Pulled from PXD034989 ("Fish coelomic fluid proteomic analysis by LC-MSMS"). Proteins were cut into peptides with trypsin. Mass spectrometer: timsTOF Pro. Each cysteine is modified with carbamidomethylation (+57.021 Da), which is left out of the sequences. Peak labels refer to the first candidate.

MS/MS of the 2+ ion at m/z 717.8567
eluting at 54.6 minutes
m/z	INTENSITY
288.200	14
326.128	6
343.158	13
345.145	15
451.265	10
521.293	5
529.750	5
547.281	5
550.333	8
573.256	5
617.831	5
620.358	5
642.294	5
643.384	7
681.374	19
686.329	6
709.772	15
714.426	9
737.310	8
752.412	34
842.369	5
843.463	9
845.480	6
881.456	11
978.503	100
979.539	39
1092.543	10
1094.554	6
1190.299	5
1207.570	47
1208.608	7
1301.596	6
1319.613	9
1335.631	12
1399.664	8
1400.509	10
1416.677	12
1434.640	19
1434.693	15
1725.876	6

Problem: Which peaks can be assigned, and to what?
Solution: y2 288.200; b3-NH3 326.128; b3 343.158; y3 451.265; y4 550.333; y5 681.374; b7-NH3 737.310; y6 752.412; y7 881.456; y8 978.503; y9 1092.543; y10 1207.570; y11 1335.631; prec 1434.693

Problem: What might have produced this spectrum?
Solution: VQDNPEAMVYLR (99%)

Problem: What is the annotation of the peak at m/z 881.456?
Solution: At m/z 881.456 the ion is y7, which denotes the last 7 residues (EAMVYLR), charge 1+.

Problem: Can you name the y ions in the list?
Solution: y2, y3, y4, y5, y6, y7, y8, y9, y10 and y11.